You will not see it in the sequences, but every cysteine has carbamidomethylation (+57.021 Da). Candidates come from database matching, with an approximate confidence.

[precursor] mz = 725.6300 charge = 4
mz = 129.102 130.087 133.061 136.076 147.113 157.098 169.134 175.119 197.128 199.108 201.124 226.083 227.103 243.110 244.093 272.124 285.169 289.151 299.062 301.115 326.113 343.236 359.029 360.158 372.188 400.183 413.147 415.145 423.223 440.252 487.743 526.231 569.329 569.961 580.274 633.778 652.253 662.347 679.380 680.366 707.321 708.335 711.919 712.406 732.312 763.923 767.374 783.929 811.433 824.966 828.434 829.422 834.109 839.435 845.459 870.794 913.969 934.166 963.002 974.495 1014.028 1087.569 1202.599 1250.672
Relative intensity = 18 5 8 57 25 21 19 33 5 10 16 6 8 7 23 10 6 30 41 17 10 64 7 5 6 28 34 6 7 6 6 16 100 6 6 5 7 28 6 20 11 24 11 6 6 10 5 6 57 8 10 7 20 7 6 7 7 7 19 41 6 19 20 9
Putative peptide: VGDQPTLQLKEKDIMDLYNQPEPVK at M+1 (prob. 0.90)
Mods: none; Molecular formula: C128H208N32O42S; Calculated mass: 2897.4845 Da; Protein match: Interleukin-36 alpha (IL36A, Q9UHA7); Position in protein: 79-103; Precursor neutral mass: 2898.491 Da (M+1 peak); Order not shown by the fragments: V1-G2, P5-Q8, L9-M15, N19-Q20, P21-E22, P23-V24
Fragment annotation: 147.11: y1, 343.24: y3, 569.33: y5, 285.17: y5++, 811.43: y7, 974.50: y8, 1087.57: y9, 1202.60: y10, 157.10: b2, 272.12: b3, 400.18: b4, 839.44: b8, 963.00: b17++, 130.09: y1-NH3, 679.38: y6-H2O, 680.37: y6-NH3, 580.27: b6-H2O, 129.10: a2, 372.19: a4, 169.13: PV-CO internal, 197.13: PV internal, 199.11: PT internal, 227.10: PE internal, 243.11: NQ internal, 244.09: DQ internal, 301.12: GDQ internal, 360.16: DIM internal, 423.22: PEPV internal, 440.25: QPTL internal, 136.08: immonium Y

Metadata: Taxon: Homo sapiens. Peptides were generated by digestion with trypsin. The spectra were recorded with HCD fragmentation.